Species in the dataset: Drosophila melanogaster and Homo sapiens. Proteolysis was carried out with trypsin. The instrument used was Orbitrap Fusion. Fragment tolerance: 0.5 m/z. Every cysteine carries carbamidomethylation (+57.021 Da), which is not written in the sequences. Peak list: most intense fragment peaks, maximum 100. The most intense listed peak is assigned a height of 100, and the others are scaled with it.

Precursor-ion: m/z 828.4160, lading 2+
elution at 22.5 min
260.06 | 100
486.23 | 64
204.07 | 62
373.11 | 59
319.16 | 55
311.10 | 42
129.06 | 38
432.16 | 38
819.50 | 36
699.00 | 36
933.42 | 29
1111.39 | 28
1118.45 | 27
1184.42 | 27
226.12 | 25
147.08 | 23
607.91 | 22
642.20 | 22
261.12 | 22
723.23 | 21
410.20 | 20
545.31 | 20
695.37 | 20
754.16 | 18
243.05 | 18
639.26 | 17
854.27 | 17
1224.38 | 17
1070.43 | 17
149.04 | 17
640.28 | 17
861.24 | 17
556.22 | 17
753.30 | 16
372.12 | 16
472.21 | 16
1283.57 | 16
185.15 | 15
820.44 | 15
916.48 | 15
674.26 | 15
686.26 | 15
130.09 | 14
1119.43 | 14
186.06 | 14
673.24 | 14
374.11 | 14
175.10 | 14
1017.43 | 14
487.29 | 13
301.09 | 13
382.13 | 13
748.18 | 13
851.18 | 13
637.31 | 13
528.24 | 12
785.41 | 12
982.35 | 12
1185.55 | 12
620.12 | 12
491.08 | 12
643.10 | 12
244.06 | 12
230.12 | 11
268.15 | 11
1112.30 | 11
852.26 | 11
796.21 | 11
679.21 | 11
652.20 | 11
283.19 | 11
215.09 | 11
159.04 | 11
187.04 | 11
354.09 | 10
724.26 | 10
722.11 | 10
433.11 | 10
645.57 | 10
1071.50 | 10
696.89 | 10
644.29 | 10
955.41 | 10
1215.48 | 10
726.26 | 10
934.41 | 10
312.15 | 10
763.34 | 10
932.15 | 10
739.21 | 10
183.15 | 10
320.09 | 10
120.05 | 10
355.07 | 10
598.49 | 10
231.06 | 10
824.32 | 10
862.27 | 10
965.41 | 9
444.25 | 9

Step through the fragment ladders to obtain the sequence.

Precursor at m/z 828.4160 and 2+, hence neutral mass 1654.817 Da.

y ions in order from the C-terminus, measured from water plus a proton (19.018):
y1 147.08: +128.06 = K/Q
y2 204.07: +56.99 = G
y3 319.16: +115.09 = D
y4 432.16: +113.00 = L/I
y5 545.31: +113.15 = L/I
y6 674.26: +128.95 = E
y8 933.42: +259.16 = a gap (could be C(+57.02) + V, or K/Q + M, in either order)
y9 1070.43: +137.01 = H
y10 1184.42: +113.99 = N
y11 1283.57: +99.15 = V
Delta (MH+ - last y): 372.25 = a mass that would fit W + W

b series, read from the N-terminus, beginning at a proton (1.007):
b2 260.06: +259.05 = a gap (could be C(+57.02) + V, or K/Q + M, in either order)
b3 373.11: +113.05 = L/I
b4 472.21: +99.10 = V
b6 723.23: +251.02 = a gap (could be H + N, in either order)
b7 854.27: +131.04 = M
b8 982.35: +128.08 = K/Q
b9 1111.39: +129.04 = E

Partial sequence: <259.05>LVNHM(K/Q)ELLDG(K/Q). Mass does not tell L from I, so L stands for either.

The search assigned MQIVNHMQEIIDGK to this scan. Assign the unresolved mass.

259.05: MQ, 259.099 by calculation
Peptide mass: 1654.817 Da (calculated).

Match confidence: 0.99
Fragment annotation: 129.06 [y1-H2O], 147.08 [y1], 204.07 [y2], 243.05 [b2-NH3], 260.06 [b2], 301.09 [y3-H2O], 319.16 [y3], 373.11 [b3], 374.11 [b3 13C], 432.16 [y4], 433.11 [y4 13C], 444.25 [a4], 472.21 [b4], 528.24 [y5-NH3], 545.31 [y5], 674.26 [y6], 695.37 [a6], 699.00 [y12^2], 723.23 [b6], 724.26 [b6 13C], 819.50 [prec-H2O^2], 854.27 [b7], 933.42 [y8], 934.41 [y8 13C], 965.41 [b8-NH3], 982.35 [b8], 1070.43 [y9], 1071.50 [y9 13C], 1111.39 [b9], 1112.30 [b9 13C], 1184.42 [y10], 1185.55 [y10 13C], 1283.57 [y11]